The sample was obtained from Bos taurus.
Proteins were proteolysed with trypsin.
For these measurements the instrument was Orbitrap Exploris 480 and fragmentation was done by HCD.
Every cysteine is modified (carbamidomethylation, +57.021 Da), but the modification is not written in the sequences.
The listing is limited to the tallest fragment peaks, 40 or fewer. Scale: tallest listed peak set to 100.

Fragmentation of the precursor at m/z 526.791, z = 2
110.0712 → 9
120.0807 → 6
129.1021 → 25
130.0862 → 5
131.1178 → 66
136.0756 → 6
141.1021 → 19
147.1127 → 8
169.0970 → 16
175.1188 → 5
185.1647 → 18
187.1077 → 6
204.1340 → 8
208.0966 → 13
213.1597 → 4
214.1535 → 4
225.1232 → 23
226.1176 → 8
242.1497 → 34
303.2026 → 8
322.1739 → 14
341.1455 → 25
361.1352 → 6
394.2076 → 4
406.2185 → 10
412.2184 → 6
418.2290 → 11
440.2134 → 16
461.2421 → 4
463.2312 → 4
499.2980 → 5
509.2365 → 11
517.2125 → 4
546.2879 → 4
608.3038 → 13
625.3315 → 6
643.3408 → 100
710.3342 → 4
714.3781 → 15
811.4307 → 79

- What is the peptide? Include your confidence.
  LQPAPQDVGK, probability 0.99

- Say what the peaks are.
  y(6) at 643.3408; y(8) at 811.4307; b(2) at 242.1497; PQD internal at 341.1455; y(1)-H2O at 129.1021; b(2)-NH3 at 225.1232; PA-CO internal at 141.1021; PQDV internal at 440.2134; PA internal at 169.0970; y(7) at 714.3781; y(6)(2+) at 322.1739; PAPQDV internal at 608.3038; y(4) at 418.2290; PAPQD internal at 509.2365; y(8)(2+) at 406.2185; y(3) at 303.2026; y(2) at 204.1340; y(1) at 147.1127; QP internal at 226.1176; y(2)-NH3 at 187.1077; y(6)-H2O at 625.3315; y(1)-NH3 at 130.0862; y(5) at 546.2879; a(2) at 214.1535; QPAP internal at 394.2076; y(9)-H2O(2+) at 461.2421

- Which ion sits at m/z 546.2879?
  m/z 546.2879 is assigned as y(5), that is, the last 5 residues (QDVGK), charge 1+.

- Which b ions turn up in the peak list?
  b2.

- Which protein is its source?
  S-arrestin (SAG, P08168), residues 132 to 141.